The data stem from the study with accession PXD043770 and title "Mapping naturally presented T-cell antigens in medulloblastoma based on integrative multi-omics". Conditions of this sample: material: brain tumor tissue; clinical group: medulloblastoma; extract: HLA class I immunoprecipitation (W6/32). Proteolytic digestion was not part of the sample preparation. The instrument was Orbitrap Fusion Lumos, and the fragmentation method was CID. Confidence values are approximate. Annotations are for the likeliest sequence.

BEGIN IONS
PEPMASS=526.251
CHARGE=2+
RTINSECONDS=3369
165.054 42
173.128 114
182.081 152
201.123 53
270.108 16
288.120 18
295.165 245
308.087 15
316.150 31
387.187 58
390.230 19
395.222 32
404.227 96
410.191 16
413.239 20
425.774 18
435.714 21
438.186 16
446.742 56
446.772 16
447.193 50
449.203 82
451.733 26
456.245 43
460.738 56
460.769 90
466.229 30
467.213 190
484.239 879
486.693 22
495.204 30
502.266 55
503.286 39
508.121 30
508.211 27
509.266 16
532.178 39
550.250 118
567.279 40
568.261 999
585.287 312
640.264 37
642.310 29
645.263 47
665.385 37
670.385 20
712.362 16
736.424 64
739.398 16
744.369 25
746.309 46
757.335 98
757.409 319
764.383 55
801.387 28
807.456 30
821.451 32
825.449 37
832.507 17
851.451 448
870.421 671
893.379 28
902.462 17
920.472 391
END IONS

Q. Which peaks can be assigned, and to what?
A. y5 at 568.261, b5 at 484.239, b9 at 870.421, b6 at 585.287, y2 at 295.165, y4 at 467.213, y1 at 182.081, y5-H2O at 550.250, int VT-CO at 173.128, b8 at 757.335, y4-H2O at 449.203, int TGDL at 387.187, y7 at 764.383, int VT at 201.123, a5 at 456.245, b6-H2O at 567.279, b5-H2O at 466.229, b7 at 642.310, b3 at 288.120, b3-H2O at 270.108, y3 at 410.191

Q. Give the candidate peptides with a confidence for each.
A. ATDPVTGDLY [very high]

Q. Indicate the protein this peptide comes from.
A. Teneurin-3 (TENM3, Q9P273), residues 1220 to 1229.

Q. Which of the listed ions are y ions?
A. y1, y2, y3, y4, y5 and y7.

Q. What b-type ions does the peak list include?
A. b3, b5, b6, b7, b8 and b9.

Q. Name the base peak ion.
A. m/z 568.261 is labelled y5, which refers to the last 5 residues (TGDLY), charge 1+.